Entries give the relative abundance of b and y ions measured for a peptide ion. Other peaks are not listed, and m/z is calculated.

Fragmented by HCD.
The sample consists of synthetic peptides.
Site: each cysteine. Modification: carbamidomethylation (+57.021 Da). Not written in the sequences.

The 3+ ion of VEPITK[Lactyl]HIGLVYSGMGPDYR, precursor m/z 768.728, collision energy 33
BEGIN PEAKS
[175.119, 62] <y1>
[229.118, 46] <b2>
[338.182, 100] <y2>
[550.262, 15] <y4>
[607.283, 53] <y5>
[738.324, 11] <y6>
[782.882, 6] <y14^2>
[795.345, 50] <y7>
[882.377, 72] <y8>
[926.487, 5] <b17^2>
[933.464, 12] <y16^2>
[1038.533, 23] <y18^2>
[1045.441, 84] <y9>
[1144.509, 21] <y10>
[1160.667, 7] <b10>
[1257.593, 8] <y11>
[1259.736, 6] <b11>
[1314.615, 46] <y12>
[1427.699, 23] <y13>
[1564.758, 14] <y14>
END PEAKS

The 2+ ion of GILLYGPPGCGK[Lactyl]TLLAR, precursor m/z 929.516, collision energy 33
BEGIN PEAKS
[171.113, 17] <b2>
[175.119, 100] <y1>
[246.156, 26] <y2>
[359.240, 14] <y3>
[472.324, 7] <y4>
[573.372, 15] <y5>
[773.488, 6] <y6>
[830.509, 34] <y7>
[868.493, 6] <b9>
END PEAKS

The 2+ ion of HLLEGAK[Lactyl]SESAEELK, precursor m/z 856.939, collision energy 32
BEGIN PEAKS
[147.113, 18] <y1>
[251.150, 100] <b2>
[260.197, 18] <y2>
[364.234, 15] <b3>
[389.239, 4] <y3>
[411.229, 1] <b7^2>
[454.745, 1] <b8^2>
[493.277, 18] <b4>
[518.282, 5] <y4>
[546.775, 1] <y9^2>
[550.298, 3] <b5>
[562.783, 2] <b10^2>
[598.301, 1] <b11^2>
[621.336, 9] <b6>
[662.823, 3] <b12^2>
[676.351, 8] <y6>
[727.344, 1] <b13^2>
[788.409, 1] <y14^2>
[805.394, 3] <y7>
[821.452, 13] <b7>
[892.426, 14] <y8>
[908.484, 5] <b8>
[1037.526, 3] <b9>
[1092.542, 7] <y9>
[1124.558, 4] <b10>
[1163.579, 4] <y10>
[1195.595, 5] <b11>
[1220.600, 20] <y11>
[1324.638, 3] <b12>
[1349.643, 14] <y12>
[1453.681, 2] <b13>
[1462.727, 33] <y13>
[1566.765, 1] <b14>
[1575.811, 8] <y14>
END PEAKS

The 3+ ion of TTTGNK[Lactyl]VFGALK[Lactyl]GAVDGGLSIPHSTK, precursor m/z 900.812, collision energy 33
BEGIN PEAKS
[147.113, 5] <y1>
[203.103, 5] <b2>
[248.160, 3] <y2>
[335.193, 12] <y3>
[472.251, 6] <y4>
[475.215, 2] <b5>
[498.777, 2] <y10^2>
[525.267, 4] <b10^2>
[556.291, 2] <y11^2>
[569.304, 100] <y5>
[675.331, 7] <b6>
[682.388, 6] <y6>
[710.378, 3] <b13^2>
[769.420, 17] <y7>
[769.912, 2] <y15^2>
[774.399, 5] <b7>
[882.504, 5] <y8>
[939.526, 6] <y9>
[964.018, 5] <y19^2>
[996.547, 25] <y10>
[1049.526, 8] <b10>
[1111.574, 35] <y11>
[1162.610, 12] <b11>
[1210.643, 18] <y12>
[1281.680, 4] <y13>
[1338.701, 26] <y14>
[1362.726, 3] <b12>
[1538.817, 8] <y15>
[1779.960, 3] <y18>
END PEAKS